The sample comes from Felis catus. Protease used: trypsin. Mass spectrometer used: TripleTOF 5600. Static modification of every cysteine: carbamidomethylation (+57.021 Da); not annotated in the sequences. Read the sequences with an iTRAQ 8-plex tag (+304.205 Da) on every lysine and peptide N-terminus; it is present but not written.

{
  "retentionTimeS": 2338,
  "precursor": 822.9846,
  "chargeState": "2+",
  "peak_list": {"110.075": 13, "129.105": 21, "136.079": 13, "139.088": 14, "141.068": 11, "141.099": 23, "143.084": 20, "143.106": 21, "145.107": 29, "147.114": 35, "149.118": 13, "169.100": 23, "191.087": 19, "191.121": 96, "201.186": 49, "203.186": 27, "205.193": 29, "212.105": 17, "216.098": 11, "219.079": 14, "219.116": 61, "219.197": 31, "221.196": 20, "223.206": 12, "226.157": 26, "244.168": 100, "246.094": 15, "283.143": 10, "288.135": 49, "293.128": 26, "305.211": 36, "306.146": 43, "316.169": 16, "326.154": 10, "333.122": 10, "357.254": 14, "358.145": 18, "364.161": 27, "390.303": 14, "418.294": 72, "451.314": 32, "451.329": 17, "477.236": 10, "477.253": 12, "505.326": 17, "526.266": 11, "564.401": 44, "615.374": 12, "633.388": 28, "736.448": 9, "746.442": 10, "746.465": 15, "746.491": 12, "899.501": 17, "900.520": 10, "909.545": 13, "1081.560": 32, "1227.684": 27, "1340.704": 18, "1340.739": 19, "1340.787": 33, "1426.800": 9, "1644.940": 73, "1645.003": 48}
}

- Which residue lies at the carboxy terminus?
  Lysine, symbol K.

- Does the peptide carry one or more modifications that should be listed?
  No, there is none to report.

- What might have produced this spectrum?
  ISQLYGDLK, probability 0.99

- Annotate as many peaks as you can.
  b1 (418.29); y2 (564.40); tag ion (305.21); y1 (451.31); b3 (633.39); y8 (1227.68); y5 (899.50); b2 (505.33); b4 (746.47); a1 (390.30); b5 (909.55); b3-H2O (615.37); y4 (736.45)

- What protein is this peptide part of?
  Succinate dehydrogenase [ubiquinone] flavoprotein subunit, mitochondrial (SDHA, A0ABI7VTC6), residues 551 to 559.